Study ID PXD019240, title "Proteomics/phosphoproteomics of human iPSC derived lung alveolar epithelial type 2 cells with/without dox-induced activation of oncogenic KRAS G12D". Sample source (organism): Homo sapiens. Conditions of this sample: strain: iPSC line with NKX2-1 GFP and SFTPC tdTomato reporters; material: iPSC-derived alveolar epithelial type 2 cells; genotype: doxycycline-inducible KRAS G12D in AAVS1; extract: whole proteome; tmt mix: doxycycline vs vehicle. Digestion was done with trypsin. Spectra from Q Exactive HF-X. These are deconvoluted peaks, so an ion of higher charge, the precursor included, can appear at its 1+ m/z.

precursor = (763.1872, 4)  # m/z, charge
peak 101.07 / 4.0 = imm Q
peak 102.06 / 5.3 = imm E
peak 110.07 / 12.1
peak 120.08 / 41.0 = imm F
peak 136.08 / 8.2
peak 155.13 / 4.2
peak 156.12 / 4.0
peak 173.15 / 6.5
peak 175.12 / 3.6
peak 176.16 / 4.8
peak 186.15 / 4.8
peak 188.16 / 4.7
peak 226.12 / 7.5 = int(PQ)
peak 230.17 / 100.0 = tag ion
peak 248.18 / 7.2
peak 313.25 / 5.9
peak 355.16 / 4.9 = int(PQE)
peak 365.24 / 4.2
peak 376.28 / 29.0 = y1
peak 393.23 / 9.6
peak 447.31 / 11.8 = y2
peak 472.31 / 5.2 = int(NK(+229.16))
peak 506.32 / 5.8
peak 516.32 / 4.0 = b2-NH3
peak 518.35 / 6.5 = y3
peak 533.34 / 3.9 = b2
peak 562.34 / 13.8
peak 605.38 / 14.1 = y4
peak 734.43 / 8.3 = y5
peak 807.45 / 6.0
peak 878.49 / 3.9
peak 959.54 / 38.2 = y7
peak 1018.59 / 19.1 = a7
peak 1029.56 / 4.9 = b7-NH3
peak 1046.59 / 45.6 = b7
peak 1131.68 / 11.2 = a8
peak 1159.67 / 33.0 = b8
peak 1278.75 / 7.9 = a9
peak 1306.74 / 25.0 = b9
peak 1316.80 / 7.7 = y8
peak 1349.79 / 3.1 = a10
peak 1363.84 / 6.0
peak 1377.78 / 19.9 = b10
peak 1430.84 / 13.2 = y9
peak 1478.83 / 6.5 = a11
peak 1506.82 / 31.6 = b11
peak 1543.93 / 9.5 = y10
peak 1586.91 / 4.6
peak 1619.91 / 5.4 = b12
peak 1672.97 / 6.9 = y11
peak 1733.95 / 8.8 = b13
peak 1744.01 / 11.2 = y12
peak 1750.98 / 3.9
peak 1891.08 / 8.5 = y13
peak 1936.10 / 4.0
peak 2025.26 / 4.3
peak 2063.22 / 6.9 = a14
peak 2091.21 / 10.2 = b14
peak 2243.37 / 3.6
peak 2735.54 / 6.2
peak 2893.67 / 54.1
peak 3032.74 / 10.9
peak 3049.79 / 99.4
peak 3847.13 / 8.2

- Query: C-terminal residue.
  Lysine, K.

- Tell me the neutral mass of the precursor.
  Take the m/z, subtract 1.00728, multiply what remains by 4, and you get 3048.720 Da.

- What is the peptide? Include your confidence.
  (+229.16)-FRPLSSELFAELNK(+229.16)PQESAAK(+229.16)
How sure: almost certain

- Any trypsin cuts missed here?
  Count: 0.

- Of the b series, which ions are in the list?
  b2, b7, b8, b9, b10, b11, b12, b13 and b14.

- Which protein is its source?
  Origin recognition complex subunit 1 (ORC1, Q13415), residues 165 to 185.

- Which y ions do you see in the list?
  y1, y2, y3, y4, y5, y7, y8, y9, y10, y11, y12 and y13.